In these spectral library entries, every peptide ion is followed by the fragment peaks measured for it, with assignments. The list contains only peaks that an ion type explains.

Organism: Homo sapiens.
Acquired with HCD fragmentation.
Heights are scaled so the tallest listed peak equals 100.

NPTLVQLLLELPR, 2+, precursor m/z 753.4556
175.12 / 7 <y1>, 184.11 / 5 <a2>, 212.10 / 24 <b2>, 228.13 / 7 <int(VQ)>, 242.15 / 6 <int(QL)>, 272.17 / 24 <y2>
295.14 / 27 <b3-H2O>, 313.15 / 8 <b3>, 355.24 / 6 <int(QLL)>, 385.25 / 10 <y3>, 408.22 / 29 <b4-H2O>, 426.23 / 9 <b4>
514.30 / 34 <y4>, 627.38 / 28 <y5>, 740.46 / 42 <y6>, 853.54 / 34 <y7>, 981.61 / 100 <y8>, 1080.68 / 86 <y9>
1193.77 / 37 <y10>, 1294.80 / 9 <y11>
Assignment confidence: high, 99%

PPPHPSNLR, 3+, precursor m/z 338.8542
110.07 / 52 <imm. H>, 157.10 / 4 <int(PS-CO)>, 167.12 / 3 <a2>, 175.12 / 15 <y1>, 185.09 / 4 <int(PS)>, 195.11 / 16 <b2>
207.13 / 18 <int(PH-CO)>, 235.12 / 51 <int(PH)>, 288.20 / 12 <y2>, 293.67 / 14 <y5++>, 332.17 / 14 <int(PPH)>, 362.20 / 2 <y6++>
401.23 / 14 <a4>, 402.25 / 23 <y3>, 429.23 / 42 <b4>, 459.25 / 9 <y8++>, 471.27 / 3 <y4-H2O>, 472.26 / 2 <y4-NH3>
489.28 / 68 <y4>, 568.32 / 10 <y5-H2O>, 586.33 / 100 <y5>, 723.39 / 13 <y6>, 820.44 / 5 <y7>
Assignment confidence: high, 99%

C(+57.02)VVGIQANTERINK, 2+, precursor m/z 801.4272
101.07 / 33 <imm. Q>, 129.10 / 29 <y1-H2O>, 130.09 / 10 <y1-NH3>, 133.04 / 12 <a1>, 147.11 / 33 <y1>, 228.13 / 10 <int(IN)>
231.10 / 25 <int(TE)>, 232.11 / 100 <a2>, 260.11 / 92 <b2>, 261.16 / 17 <y2>, 331.18 / 14 <a3>, 359.18 / 34 <b3>
416.20 / 37 <b4>, 501.28 / 17 <a5>, 529.28 / 17 <b5>, 530.34 / 11 <y4>, 622.34 / 17 <y11++>, 671.88 / 42 <y12++>
792.91 / 37 <p-NH3++>, 874.48 / 25 <y7>, 945.51 / 49 <y8>, 1056.55 / 14 <y9-NH3>, 1073.57 / 75 <y9>, 1186.66 / 13 <y10>
1243.68 / 75 <y11>, 1342.74 / 43 <y12>
Assignment confidence: high, 99%

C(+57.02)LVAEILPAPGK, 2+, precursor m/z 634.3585
129.10 / 17 <y1-H2O>, 130.09 / 9 <y1-NH3>, 133.04 / 10 <a1>, 143.12 / 5 <int(VA-CO)>, 147.11 / 21 <y1>, 171.11 / 5 <int(VA)>
204.13 / 7 <y2>, 246.13 / 100 <a2>, 274.12 / 58 <b2>, 283.18 / 5 <y3-H2O>, 301.19 / 65 <y3>, 314.17 / 6 <int(AEI)>
345.20 / 5 <a3>, 373.19 / 34 <b3>, 469.28 / 55 <y5>, 573.27 / 5 <b5>, 582.37 / 13 <y6>, 695.45 / 12 <y7>
824.49 / 11 <y8>, 895.53 / 33 <y9>
Assignment confidence: high, 99%